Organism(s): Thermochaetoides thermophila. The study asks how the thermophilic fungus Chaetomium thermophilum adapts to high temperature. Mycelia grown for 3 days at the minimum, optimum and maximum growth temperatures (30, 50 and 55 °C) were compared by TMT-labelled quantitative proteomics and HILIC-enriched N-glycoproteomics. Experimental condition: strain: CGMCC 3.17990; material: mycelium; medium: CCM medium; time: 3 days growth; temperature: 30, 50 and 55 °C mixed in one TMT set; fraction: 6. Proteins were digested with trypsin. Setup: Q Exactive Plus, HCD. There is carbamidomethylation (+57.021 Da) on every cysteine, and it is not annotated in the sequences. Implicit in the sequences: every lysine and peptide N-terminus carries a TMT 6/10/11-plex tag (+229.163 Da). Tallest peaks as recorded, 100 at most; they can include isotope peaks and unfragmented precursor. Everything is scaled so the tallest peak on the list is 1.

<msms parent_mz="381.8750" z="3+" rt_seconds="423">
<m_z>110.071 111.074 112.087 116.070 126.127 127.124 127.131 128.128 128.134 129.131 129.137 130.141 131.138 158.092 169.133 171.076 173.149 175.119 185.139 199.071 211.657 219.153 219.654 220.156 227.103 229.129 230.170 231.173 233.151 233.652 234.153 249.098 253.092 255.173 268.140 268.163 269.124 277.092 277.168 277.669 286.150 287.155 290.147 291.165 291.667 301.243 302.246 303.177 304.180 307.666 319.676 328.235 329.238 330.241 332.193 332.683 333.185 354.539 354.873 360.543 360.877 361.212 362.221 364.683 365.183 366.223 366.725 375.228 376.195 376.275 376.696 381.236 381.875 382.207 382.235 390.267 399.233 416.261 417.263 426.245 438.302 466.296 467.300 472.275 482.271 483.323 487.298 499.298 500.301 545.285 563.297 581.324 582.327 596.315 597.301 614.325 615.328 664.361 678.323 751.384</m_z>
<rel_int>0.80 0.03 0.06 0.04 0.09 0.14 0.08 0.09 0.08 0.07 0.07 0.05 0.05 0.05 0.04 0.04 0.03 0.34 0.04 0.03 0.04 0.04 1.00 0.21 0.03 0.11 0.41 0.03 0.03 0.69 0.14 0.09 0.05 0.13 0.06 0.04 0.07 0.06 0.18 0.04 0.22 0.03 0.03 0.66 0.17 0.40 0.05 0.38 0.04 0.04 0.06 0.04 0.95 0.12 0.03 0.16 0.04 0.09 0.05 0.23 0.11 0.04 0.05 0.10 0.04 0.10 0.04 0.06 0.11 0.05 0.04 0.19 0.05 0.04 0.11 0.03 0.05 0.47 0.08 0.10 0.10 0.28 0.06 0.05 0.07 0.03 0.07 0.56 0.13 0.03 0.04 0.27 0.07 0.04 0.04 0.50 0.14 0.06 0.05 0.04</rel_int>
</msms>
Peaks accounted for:
175.119 y1 +R
303.177 y2 +Q
416.261 y3 +I
563.297 y4 +M[Oxidation]
678.323 y5 +D
329.238 b1 +V
466.296 b2 +H
233.652 b2++
581.324 b3 +D
291.165 b3++
364.683 b4++ +M[Oxidation]
158.092 y1-NH3
286.150 y2-NH3
399.233 y3-NH3
499.298 y4-CH4SO
545.285 y4-H2O
614.325 y5-CH4SO
751.384 y6-CH4SO
664.361 b4-CH4SO
301.243 a1
438.302 a2
360.543 parent-CH4SO+++
381.875 parent+++
253.092 HD internal
110.071 H immonium
112.087 R-NH3 immonium
230.170 tag ion
126.127 reporter ion
127.124 reporter ion
127.131 reporter ion
128.128 reporter ion
128.134 reporter ion
129.131 reporter ion
129.137 reporter ion
130.141 reporter ion
131.138 reporter ion
111.074 H immonium M+1
231.173 tag ion M+1
234.153 b2++ M+1
287.155 y2-NH3 M+1
291.667 b3++ M+1
302.246 a1 M+1
304.180 y2 M+1
330.241 b1 M+1
360.877 parent-CH4SO+++ M+1
361.212 parent-CH4SO+++ M+2
365.183 b4++ M+1
382.207 parent+++ M+1
417.263 y3 M+1
467.300 b2 M+1
500.301 y4-CH4SO M+1
582.327 b3 M+1
615.328 y5-CH4SO M+1
Best hit: VHDM[Oxidation]IQR
Est. probability: 99%
Alternatives: none in contention
Modified residues: oxidation on M4; Elemental formula: C45[13C]4H83N14[15N]O14S; Error: -3.3 ppm; Intensity explained: 71%; Bond coverage: 6 of 6; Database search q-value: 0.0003; Species: Chaetomium thermophilum; Order not shown by the fragments: none